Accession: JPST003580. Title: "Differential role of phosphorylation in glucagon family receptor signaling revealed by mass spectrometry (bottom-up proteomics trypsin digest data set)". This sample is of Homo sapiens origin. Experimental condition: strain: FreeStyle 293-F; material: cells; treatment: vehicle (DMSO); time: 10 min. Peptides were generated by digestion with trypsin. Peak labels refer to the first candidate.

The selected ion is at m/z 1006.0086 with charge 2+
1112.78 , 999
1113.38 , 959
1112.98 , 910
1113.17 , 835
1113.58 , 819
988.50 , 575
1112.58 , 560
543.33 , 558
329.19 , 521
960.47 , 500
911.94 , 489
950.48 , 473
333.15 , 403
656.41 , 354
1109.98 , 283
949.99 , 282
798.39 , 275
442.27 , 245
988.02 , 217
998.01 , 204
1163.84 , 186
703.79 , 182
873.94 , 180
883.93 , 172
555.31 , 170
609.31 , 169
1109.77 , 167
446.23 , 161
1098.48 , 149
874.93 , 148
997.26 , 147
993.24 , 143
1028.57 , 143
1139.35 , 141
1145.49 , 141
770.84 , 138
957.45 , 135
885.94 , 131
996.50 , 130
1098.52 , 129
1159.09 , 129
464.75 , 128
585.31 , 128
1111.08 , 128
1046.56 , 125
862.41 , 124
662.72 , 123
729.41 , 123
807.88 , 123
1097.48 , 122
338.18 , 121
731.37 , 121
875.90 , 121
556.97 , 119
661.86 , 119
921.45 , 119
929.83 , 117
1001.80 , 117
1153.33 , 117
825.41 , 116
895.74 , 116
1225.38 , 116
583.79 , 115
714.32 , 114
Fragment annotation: 329.19 is y3+ +PGR, 442.27 is y4+ +I, 543.33 is y5+ +T, 656.41 is y6+ +L, 333.15 is b2+ +[Carbamidomethyl]-FQ, 446.23 is b3+ +I, 609.31 is b4+ +Y, 1145.49 is b8+
Call: [Carbamidomethyl]-FQIYFDNC[Carbamidomethyl]PLLTIPGR (75%)